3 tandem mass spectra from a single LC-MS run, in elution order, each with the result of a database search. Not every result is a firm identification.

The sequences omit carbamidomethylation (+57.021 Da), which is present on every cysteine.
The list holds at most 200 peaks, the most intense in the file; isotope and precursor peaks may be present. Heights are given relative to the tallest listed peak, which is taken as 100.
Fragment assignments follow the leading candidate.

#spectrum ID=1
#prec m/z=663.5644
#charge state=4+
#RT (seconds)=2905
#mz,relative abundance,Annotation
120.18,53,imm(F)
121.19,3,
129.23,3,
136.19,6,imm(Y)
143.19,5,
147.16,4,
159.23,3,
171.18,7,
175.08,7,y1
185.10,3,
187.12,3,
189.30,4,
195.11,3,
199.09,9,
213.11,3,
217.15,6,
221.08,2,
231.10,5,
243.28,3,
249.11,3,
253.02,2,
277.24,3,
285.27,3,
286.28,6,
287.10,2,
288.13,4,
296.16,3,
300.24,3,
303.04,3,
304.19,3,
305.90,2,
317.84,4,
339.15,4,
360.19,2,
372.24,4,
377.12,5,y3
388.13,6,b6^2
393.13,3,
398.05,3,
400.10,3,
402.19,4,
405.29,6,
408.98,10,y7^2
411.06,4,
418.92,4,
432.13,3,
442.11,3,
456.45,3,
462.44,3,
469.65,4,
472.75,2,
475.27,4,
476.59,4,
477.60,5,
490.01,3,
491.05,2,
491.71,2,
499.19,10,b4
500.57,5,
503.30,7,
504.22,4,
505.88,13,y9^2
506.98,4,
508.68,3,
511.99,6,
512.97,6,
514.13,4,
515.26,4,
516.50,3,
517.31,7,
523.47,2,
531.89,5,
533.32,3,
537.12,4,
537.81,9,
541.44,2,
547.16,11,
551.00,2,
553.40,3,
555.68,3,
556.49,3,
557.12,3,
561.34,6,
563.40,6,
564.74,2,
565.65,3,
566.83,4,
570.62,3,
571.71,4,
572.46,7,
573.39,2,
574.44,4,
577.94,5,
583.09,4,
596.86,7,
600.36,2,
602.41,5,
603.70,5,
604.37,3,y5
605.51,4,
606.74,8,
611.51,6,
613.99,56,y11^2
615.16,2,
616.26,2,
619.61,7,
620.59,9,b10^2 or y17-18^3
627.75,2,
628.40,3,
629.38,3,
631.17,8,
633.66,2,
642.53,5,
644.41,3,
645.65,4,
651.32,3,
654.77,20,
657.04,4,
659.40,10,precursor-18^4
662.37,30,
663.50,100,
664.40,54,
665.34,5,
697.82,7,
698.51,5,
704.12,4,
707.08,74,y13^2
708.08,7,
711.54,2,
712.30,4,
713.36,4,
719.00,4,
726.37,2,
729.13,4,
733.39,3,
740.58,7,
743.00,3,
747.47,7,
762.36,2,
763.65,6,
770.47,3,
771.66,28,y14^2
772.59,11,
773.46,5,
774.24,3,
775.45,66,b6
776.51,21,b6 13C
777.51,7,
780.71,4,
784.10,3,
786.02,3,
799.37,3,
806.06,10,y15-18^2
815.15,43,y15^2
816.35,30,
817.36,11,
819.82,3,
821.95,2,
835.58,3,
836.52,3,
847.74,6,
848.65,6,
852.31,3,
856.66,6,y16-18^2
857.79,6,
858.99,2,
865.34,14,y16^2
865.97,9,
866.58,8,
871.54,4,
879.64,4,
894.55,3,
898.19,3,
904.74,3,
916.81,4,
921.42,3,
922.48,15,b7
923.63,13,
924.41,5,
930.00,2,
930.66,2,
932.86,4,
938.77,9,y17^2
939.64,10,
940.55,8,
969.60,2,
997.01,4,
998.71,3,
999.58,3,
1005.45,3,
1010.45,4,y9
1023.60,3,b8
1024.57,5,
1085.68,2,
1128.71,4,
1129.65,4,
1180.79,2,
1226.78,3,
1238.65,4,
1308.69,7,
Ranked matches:
1) (carb)-PRSDYLFTSESVSEGHPDKVSDR: 75%
2) none of these: 25%

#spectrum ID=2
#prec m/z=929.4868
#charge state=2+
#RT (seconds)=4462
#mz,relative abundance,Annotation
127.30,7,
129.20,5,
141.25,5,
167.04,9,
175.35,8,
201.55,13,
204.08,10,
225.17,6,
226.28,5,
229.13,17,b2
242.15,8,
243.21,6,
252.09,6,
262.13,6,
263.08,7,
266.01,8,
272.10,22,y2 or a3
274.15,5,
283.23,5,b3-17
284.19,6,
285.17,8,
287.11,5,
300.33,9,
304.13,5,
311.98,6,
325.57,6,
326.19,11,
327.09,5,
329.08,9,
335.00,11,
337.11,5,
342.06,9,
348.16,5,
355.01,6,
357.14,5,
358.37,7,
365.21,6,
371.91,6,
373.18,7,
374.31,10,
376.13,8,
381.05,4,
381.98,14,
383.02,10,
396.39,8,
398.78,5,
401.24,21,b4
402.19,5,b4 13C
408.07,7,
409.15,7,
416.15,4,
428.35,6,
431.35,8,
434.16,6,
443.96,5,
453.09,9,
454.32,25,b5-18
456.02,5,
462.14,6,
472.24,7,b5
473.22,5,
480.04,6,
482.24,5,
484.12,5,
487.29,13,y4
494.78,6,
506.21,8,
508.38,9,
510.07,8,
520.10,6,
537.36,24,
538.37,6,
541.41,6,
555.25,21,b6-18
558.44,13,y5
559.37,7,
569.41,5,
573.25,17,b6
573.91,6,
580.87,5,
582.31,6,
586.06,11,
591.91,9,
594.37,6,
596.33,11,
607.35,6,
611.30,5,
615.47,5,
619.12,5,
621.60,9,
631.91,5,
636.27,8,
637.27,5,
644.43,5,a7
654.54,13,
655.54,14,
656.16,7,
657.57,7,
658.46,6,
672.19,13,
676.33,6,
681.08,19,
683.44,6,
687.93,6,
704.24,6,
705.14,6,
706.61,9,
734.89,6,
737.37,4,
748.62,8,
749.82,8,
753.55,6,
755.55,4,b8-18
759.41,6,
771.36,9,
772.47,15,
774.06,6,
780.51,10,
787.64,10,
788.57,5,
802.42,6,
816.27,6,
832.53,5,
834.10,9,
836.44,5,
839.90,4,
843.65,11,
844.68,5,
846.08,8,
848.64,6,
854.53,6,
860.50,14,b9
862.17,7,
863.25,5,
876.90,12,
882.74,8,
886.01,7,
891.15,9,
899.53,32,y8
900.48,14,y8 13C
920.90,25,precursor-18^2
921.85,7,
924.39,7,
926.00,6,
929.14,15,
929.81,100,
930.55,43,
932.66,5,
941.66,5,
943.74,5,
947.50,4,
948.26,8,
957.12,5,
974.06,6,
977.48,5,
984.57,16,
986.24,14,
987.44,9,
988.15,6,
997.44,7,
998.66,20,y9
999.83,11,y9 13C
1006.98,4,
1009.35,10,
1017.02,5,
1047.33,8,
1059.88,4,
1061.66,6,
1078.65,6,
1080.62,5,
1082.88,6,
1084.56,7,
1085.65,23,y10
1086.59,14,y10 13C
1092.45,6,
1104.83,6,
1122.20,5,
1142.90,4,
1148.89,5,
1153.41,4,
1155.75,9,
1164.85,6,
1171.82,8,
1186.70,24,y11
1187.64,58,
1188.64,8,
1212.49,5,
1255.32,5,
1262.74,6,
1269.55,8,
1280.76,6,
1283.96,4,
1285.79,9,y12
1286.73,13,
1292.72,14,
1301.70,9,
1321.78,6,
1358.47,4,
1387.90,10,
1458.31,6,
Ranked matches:
1) N(deam)LATATVTSVQNVANTPR: 99%
Molecular formula: C77H132N24O29

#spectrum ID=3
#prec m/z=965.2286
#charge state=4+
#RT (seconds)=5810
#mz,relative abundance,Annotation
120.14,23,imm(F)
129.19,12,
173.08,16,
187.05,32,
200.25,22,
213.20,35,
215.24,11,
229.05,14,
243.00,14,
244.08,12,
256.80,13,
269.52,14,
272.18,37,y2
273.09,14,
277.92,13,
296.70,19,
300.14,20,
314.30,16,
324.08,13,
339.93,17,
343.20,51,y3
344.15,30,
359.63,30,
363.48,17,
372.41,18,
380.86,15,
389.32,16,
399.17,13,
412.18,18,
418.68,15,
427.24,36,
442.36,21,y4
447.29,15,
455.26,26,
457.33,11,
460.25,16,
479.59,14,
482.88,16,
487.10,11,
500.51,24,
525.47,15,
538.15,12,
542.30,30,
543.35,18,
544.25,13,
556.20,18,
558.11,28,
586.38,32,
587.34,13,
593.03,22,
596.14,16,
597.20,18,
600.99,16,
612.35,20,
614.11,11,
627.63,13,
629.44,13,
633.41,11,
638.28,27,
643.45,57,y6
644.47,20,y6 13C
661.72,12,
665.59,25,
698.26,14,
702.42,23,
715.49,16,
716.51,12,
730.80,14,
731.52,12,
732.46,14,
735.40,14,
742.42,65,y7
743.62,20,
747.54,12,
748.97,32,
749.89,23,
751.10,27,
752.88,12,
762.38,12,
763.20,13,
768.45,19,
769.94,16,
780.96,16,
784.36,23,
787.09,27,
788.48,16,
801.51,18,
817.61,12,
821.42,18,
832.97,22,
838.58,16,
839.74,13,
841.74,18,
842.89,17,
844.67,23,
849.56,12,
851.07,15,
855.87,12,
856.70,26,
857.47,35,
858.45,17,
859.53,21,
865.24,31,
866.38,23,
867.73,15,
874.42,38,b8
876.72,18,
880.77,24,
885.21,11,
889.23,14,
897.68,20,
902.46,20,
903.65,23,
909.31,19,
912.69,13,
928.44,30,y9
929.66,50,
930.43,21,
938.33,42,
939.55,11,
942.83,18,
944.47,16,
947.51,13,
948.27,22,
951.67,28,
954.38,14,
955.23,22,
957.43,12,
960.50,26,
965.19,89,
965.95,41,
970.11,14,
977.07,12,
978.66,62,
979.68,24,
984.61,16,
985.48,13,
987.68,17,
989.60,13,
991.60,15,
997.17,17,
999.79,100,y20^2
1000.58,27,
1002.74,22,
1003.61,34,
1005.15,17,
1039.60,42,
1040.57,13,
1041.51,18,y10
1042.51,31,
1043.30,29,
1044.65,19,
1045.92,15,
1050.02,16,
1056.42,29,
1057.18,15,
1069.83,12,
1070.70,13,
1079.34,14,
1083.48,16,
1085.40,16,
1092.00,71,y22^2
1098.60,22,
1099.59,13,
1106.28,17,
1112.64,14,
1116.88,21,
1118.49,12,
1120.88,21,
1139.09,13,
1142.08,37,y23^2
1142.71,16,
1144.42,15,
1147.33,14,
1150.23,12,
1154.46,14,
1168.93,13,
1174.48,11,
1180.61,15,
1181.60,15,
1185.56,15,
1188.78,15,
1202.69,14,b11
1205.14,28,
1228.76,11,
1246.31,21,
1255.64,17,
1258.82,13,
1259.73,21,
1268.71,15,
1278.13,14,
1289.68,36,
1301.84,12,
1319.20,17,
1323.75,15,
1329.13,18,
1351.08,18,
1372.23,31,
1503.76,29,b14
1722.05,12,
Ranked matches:
1) QALGEDFIQLSGEDATALGFNAHGGVGCISVVSNVAPR via the M+1 peak: 55%
2) QALGEDFIQLSGEDATALGFN(deam)AHGGVGCISVVSNVAPR: 20%
3) none of these: 25%

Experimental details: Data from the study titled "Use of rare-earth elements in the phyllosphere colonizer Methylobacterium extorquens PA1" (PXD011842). Sampled organism(s): Methylorubrum extorquens PA1. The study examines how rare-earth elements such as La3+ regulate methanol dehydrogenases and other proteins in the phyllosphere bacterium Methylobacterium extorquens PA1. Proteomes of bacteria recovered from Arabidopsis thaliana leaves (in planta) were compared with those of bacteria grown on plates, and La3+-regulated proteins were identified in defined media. Experimental condition: strain: PA1; material: bacterial cells. Enzymatic digestion was performed using trypsin. Fragmentation: HCD; instrument: Orbitrap Fusion. Low-resolution MS/MS; allow 0.5 m/z on fragment masses.